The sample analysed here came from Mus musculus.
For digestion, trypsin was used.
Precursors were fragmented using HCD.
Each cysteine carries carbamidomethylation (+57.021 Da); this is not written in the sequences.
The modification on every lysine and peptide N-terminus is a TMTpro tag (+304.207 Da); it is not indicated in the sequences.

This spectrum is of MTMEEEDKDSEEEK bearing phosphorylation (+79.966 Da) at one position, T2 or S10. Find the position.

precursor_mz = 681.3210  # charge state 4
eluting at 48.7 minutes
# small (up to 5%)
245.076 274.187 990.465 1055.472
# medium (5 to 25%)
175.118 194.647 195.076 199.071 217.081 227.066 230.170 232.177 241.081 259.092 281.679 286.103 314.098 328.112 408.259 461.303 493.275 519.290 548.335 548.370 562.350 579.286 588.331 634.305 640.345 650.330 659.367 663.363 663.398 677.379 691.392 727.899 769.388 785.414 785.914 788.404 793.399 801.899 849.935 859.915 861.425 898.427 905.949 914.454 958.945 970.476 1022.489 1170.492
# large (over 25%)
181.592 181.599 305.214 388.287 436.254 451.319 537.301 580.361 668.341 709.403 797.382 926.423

Modified at S10: MTMEEEDKDS(ph)EEEK. A fit to b2 at 537.301, b3 at 668.341 and b4 at 797.382 is obtained with S10 and not with T2.

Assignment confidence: 99%
Fragment ions: int ED-CO (217.081) | int ED-H2O (227.066) | int EE-H2O (241.081) | int ED (245.076) | int EE (259.092) | y2-H2O^2 (281.679) | cleaved tag (305.214) | a1 (408.259) | b1 (436.254) | y1 (451.319) | b2-H2O (519.290) | b2 (537.301) | int DK (548.335) | y2-H2O (562.350) | y2 (580.361) | a3 (640.345) | b3-H2O (650.330) | int EDK-H2O (659.367) | int DKD (663.363) | b3 (668.341) | int EDK (677.379) | y3-H2O (691.392) | y3 (709.403) | y7-H3PO4^2 (727.899) | a4 (769.388) | y8-H3PO4^2 (785.414) | y8-H3PO4^2 iso1 (785.914) | b4 (797.382) | b8^2 (801.899) | y9-H3PO4^2 (849.935) | a5 (898.427) | y10-H3PO4^2 (914.454) | b5 (926.423) | y6-H3PO4 (1022.489) | b6 (1055.472) | b7 (1170.492)